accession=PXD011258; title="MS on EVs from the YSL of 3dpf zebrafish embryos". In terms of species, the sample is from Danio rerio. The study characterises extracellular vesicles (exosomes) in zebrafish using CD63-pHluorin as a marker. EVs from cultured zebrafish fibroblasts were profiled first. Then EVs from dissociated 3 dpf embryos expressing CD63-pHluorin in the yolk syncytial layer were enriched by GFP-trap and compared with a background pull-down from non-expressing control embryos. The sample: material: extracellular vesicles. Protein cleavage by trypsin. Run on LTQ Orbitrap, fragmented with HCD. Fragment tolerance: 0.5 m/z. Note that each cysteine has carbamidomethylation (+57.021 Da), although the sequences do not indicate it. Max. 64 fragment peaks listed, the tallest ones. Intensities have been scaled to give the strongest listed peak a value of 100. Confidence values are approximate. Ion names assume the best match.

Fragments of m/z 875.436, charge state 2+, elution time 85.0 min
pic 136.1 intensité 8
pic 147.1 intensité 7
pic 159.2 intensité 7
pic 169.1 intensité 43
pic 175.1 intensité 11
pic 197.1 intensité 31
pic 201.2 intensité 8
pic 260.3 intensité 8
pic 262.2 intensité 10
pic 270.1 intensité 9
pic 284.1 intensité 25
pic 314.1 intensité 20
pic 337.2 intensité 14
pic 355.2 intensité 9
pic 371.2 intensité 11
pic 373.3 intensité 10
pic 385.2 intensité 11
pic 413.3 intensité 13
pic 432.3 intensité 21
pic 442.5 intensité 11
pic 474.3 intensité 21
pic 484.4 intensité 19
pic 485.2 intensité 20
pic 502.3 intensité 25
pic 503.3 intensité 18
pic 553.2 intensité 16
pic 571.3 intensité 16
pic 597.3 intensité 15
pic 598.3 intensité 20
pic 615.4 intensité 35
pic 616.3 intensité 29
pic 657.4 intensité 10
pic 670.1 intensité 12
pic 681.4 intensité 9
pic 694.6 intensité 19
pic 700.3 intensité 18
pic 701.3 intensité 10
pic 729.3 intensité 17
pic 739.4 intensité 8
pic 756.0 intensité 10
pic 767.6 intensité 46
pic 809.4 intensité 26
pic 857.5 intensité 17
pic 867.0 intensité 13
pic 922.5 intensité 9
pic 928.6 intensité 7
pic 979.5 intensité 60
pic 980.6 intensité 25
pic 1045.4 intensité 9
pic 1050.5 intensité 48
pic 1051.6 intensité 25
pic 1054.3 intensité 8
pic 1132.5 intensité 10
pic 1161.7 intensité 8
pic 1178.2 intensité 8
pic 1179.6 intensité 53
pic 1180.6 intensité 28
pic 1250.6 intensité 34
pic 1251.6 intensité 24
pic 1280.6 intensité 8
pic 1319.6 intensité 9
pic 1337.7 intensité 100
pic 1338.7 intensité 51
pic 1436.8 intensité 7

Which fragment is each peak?
mz,ion
136.1,imm. Y
175.1,y1
262.2,y2
314.1,b3
385.2,a4
413.3,b4
432.3,y4
553.2,b6-18
571.3,b6
700.3,b7
701.3,b7+i
767.6,y15^2
809.4,y7
922.5,y8
979.5,y9
980.6,y9+i
1050.5,y10
1051.6,y10+i
1161.7,y11-18
1179.6,y11
1180.6,y11+i
1250.6,y12
1251.6,y12+i
1319.6,y13-18
1337.7,y13
1338.7,y13+i
1436.8,y14

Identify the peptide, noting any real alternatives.
  TDPVSAEAGLDYVGISR (0.99)

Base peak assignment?
The ion at m/z 1337.7 is y13, corresponding to the last 13 residues (SAEAGLDYVGISR), charge 1+.